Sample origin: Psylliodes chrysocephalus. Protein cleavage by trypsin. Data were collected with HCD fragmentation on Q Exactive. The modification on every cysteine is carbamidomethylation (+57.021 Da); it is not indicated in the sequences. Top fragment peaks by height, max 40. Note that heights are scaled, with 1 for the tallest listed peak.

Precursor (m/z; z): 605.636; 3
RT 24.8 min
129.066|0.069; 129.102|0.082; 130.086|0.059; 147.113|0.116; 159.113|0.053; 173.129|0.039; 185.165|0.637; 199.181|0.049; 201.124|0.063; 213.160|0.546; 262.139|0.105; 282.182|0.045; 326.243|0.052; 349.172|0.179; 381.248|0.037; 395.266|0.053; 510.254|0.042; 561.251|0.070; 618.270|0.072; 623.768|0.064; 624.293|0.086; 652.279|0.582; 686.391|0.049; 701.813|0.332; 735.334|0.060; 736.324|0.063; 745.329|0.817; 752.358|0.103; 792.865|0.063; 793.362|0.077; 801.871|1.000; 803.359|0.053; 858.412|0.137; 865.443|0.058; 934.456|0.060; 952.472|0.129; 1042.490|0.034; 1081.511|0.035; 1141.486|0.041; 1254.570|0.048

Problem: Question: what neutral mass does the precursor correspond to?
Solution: 1813.886 Da, the result of (m/z minus 1.00728) times 3.

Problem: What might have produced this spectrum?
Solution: VLLSVGGDRDNAGPDSDK, probability 99%

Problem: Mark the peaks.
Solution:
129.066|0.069 internal AG; 129.102|0.082 y1-H2O; 130.086|0.059 y1-NH3; 147.113|0.116 y1; 159.113|0.053 unknown; 173.129|0.039 internal LS-CO; 185.165|0.637 a2; 199.181|0.049 unknown; 201.124|0.063 internal LS; 213.160|0.546 b2; 262.139|0.105 y2; 282.182|0.045 unknown; 326.243|0.052 b3; 349.172|0.179 y3; 381.248|0.037 unknown; 395.266|0.053 b4-H2O; 510.254|0.042 unknown; 561.251|0.070 y5; 618.270|0.072 y6; 623.768|0.064 y12++; 624.293|0.086 unknown; 652.279|0.582 y13++; 686.391|0.049 unknown; 701.813|0.332 y14++; 735.334|0.060 unknown; 736.324|0.063 y15-H2O++; 745.329|0.817 y15++; 752.358|0.103 unknown; 792.865|0.063 y16-H2O++; 793.362|0.077 y16-NH3++; 801.871|1.000 y16++; 803.359|0.053 y8; 858.412|0.137 y17++; 865.443|0.058 unknown; 934.456|0.060 unknown; 952.472|0.129 unknown; 1042.490|0.034 unknown; 1081.511|0.035 unknown; 1141.486|0.041 unknown; 1254.570|0.048 unknown

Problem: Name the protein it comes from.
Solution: GH18 domain-containing protein (PSYICH_LOCUS14918, A0A9P0D5I4), residues 130 to 147.

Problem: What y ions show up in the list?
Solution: y1, y2, y3, y5, y6, y8, y12, y13, y14, y15, y16 and y17.

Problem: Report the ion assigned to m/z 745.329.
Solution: The annotation at m/z 745.329 is y15++, which stands for the last 15 residues (SVGGDRDNAGPDSDK), charge 2+.

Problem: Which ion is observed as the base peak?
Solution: Assignment for m/z 801.871: y16++, i.e. the last 16 residues (LSVGGDRDNAGPDSDK), charge 2+.